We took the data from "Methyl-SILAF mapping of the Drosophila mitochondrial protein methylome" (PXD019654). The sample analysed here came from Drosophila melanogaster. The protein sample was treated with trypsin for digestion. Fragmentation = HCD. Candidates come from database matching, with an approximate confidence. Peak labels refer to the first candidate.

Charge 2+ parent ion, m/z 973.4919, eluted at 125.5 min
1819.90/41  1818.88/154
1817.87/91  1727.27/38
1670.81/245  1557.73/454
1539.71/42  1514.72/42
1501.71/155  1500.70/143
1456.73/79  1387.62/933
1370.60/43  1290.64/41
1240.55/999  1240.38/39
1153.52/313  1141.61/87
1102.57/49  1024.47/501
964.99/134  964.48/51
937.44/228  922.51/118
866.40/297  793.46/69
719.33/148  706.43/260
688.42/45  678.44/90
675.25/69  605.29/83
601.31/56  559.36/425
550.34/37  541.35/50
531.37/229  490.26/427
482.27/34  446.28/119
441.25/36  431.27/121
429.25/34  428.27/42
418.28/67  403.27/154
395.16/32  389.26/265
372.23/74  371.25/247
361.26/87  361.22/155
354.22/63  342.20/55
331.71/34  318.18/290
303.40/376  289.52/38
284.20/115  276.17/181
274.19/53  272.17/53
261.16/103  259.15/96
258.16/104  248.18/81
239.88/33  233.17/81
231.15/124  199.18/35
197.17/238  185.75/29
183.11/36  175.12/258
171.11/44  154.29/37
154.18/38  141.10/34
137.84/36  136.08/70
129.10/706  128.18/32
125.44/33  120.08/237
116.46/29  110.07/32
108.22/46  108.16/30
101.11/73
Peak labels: 101.11 a1, 120.08 imm F, 171.11 int LG, 175.12 y1, 233.17 int FL-CO, 248.18 a2, 258.16 b2-H2O, 259.15 b2-NH3, 261.16 int FL, 274.19 y2, 276.17 b2, 284.20 int LGL, 318.18 int FLG, 361.22 y3, 361.26 a3, 371.25 b3-H2O, 372.23 b3-NH3, 389.26 b3, 418.28 a4, 428.27 b4-H2O, 429.25 b4-NH3, 431.27 int FLGL, 446.28 b4, 490.26 y4, 531.37 a5, 541.35 b5-H2O, 559.36 b5, 605.29 y5, 678.44 a6, 688.42 b6-H2O, 706.43 b6, 719.33 y6, 793.46 b7, 866.40 y7, 922.51 b8, 937.44 y8, 964.48 parent-H2O(2+), 1024.47 y9, 1153.52 y10, 1240.55 y11, 1370.60 y12-NH3, 1387.62 y12, 1456.73 b13, 1500.70 y13, 1501.71 y13 iso1, 1539.71 y14-H2O, 1557.73 y14, 1670.81 y15, 1817.87 y16, 1818.88 y16 iso1
Suggested sequence: KFLGLFSESAFNDESVR
Reliability: 99%
Modified residues: none | Molecular formula: C88H132N22O28 | Calculated monoisotopic mass: 1944.9581 Da | Error: +5.7 ppm | Share of listed intensity explained: 75% | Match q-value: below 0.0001